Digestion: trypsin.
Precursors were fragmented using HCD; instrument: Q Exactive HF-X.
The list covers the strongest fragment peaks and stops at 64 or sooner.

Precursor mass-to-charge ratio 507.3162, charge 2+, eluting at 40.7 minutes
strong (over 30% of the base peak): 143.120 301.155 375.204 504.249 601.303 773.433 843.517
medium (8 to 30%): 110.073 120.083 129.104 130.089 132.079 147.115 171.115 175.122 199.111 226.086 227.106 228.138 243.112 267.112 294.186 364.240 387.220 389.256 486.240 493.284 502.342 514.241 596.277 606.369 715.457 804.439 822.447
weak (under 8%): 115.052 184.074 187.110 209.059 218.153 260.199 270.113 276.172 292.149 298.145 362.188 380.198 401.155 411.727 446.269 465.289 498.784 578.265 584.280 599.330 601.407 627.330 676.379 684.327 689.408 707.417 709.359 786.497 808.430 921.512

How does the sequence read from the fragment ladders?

Precursor neutral mass is 1012.618 Da (m/z 507.3162, charge state 2+).

y series, read from the C-terminus, starting from water plus a proton (19.018):
y1 175.122: +156.104 = R
y2 276.172: +101.050 = T
y3 389.256: +113.084 = L/I
y4 502.342: +113.086 = L/I
y5 601.407: +99.065 = V
y6 715.457: +114.050 = N
y7 786.497: +71.040 = A
y8 843.517: +57.020 = G
MH+ minus the last y ion: 170.11 = a gap that could be A + V, or G + L/I

Start at 1.007 (a proton) and follow the b series from the N-terminus:
b2 171.115: +170.108 = a gap that could be A + V, or G + L/I
b3 228.138: +57.023 = G

Putting the steps together: [170.108]GANVLLTR. This is not a full sequence. L = Leu or Ile.

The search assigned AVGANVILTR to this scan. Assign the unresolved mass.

AV accounts for the 170.108 gap (calc. 170.106).
Its calculated mass is 1012.603 Da, and the precursor gives 1012.618.

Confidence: confident
Peak annotations:
175.122 y1
276.172 y2
389.256 y3
502.342 y4
601.407 y5
715.457 y6
786.497 y7
843.517 y8
171.115 b2
228.138 b3
143.120 a2
243.112 internal GAN
Looks chimeric with: LLHELTDVPEAER, charge 3, m/z 507.94; its peaks: b3 364.240, y3 375.204, b4 493.284, y4 504.249, y5 601.303, b5 606.369, b6 707.417, b7 822.447, b8 921.512